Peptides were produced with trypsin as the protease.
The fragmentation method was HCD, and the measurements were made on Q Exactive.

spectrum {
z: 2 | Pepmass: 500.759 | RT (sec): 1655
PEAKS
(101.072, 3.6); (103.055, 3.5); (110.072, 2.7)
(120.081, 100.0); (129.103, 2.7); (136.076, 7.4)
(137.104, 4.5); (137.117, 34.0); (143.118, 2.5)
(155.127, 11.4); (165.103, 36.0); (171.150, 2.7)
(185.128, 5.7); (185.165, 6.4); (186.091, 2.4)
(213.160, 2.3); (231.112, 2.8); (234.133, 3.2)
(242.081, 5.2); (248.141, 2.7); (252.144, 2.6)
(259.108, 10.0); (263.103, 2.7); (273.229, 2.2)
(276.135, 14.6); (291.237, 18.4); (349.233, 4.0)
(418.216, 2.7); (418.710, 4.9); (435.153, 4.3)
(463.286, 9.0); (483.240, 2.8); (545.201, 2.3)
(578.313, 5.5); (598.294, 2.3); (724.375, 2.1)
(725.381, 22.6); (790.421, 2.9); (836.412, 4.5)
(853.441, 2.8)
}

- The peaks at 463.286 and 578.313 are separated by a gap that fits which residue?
  A residue mass of 115.027, that of aspartate (D), matches the observed gap of 115.027.

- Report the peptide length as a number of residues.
  8 residues in total.

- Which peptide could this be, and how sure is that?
  FQFDGDK[Label:13C(6)15N(2)]K[Label:13C(6)15N(2)] 0.99

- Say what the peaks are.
  120.081 = imm. F | 137.117 = y1-H2O | 725.381 = y6 | 291.237 = y2 | 276.135 = b2 | 155.127 = y1 | 259.108 = b2-NH3 | 463.286 = y4 | 578.313 = y5 | 418.710 = y7-NH3 2+ | 836.412 = y7-NH3 | 435.153 = int FDGD | 101.072 = imm. Q | 853.441 = y7 | 263.103 = int FD | 418.216 = y7-H2O 2+ | 248.141 = a2 | 252.144 = int DK[Label:13C(6)15N(2)] | 273.229 = y2-H2O

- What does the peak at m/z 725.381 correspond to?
  Peak at m/z 725.381, assigned y6: the last 6 residues (FDGDKK), charge 1+.

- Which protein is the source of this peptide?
  6-phosphogluconate dehydrogenase, decarboxylating (PGD, P52209, Homo sapiens), residues 310 to 317.